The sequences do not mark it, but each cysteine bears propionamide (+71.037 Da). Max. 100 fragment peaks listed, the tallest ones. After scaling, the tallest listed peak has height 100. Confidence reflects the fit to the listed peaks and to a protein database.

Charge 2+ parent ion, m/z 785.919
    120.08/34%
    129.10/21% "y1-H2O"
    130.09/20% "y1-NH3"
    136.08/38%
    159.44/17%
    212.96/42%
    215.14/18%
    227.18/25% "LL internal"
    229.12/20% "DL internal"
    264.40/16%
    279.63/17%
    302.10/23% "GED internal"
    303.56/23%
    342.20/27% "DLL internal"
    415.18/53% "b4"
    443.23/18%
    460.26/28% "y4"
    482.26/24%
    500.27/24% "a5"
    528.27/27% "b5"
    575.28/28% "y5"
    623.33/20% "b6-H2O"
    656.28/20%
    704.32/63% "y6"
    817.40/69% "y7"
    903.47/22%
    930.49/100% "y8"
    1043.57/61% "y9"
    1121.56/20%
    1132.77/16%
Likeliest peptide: LGEDLLLLEDQNAK [99%]
Modifications: none
Explained intensity: 65%
Cleavages seen: 7 of 13
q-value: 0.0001
Precursor neutral mass: 1569.823 Da
Stretches of unproven order: L1-D4, Q11-K14

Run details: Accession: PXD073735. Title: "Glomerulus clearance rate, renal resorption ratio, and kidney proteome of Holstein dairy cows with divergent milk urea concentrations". Organism(s): Bos taurus. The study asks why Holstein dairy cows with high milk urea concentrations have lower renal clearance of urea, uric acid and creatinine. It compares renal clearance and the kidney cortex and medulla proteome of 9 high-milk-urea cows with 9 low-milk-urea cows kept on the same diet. The protein sample was treated with trypsin for digestion. Mass spectrometer: Q Exactive HF.